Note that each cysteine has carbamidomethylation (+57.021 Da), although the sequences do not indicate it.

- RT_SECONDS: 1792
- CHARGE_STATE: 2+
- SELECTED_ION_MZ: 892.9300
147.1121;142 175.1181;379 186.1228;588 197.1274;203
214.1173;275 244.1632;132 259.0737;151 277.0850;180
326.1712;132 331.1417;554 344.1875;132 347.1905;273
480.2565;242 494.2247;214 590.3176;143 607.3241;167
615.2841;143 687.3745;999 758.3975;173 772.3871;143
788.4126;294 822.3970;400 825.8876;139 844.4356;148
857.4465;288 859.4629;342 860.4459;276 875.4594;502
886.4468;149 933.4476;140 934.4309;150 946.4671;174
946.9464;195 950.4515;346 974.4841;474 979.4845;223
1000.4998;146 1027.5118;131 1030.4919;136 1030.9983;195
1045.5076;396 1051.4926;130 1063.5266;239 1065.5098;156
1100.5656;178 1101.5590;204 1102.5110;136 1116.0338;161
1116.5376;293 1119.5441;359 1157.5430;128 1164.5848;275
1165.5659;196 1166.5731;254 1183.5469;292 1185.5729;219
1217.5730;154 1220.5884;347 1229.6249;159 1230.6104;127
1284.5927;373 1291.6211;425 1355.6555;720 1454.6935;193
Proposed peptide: MAQVATGM(ox)GSNQITFGR, probable
Mods: oxidation on M8
Formula: C73H121N23O25S2
Calculated monoisotopic mass: 1783.8345 Da
Precursor neutral mass: 1783.845 Da
Assignments:
ion	m/z
y1 +R	175.1181
y4 +TFG	480.2565
y9	979.4845
y11 +GM(ox)	1183.5469
y12 +T	1284.5927
y14 +VA	1454.6935
b3 +MAQ	331.1417
y11-CH4SO	1119.5441
y12-CH4SO	1220.5884

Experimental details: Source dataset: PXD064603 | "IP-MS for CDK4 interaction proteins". The sample derives from Homo sapiens. Experimental condition: strain: HEK-293T; material: cells; genotype: Flag-CDK4 overexpression; treatment: anti-Flag immunoprecipitation; time: 48 h after transfection; extract: Flag M2-agarose pull-down, SDS-PAGE. Protein digestion was performed with trypsin. Spectra were acquired by HCD fragmentation; the instrument was Orbitrap Fusion Lumos.